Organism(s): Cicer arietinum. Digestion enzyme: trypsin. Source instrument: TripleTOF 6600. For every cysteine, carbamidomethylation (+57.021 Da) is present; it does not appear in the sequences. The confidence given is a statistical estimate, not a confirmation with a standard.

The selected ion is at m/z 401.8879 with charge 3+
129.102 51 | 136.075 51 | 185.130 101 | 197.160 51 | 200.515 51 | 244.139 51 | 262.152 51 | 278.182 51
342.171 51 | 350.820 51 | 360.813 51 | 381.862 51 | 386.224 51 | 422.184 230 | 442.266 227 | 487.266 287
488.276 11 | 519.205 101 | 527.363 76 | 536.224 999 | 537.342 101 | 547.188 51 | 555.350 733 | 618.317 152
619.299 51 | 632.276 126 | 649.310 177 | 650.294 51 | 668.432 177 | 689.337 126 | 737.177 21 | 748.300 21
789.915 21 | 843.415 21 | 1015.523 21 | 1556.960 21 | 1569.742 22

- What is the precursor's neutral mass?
  Using (m/z − 1.00728) × 3, the mass is 1202.642 Da.

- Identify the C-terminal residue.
  That is arginine (R).

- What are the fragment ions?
  int AI 185.13 | y2-H2O 244.14 | y2 262.15 | b5(2+) 278.18 | y3 422.18 | b4 442.27 | y4-NH3 519.21 | y4 536.22 | b5-H2O 537.34 | b5 555.35 | y5-NH3 632.28 | y5 649.31 | b6 668.43

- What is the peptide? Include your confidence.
  KEAILINCSR, probability 99%

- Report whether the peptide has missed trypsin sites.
  Yes, 1: after K1.

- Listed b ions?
  b4, b5 and b6.

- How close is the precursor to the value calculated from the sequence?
  The m/z should be 401.8887 in theory, so the error is -1.9 ppm.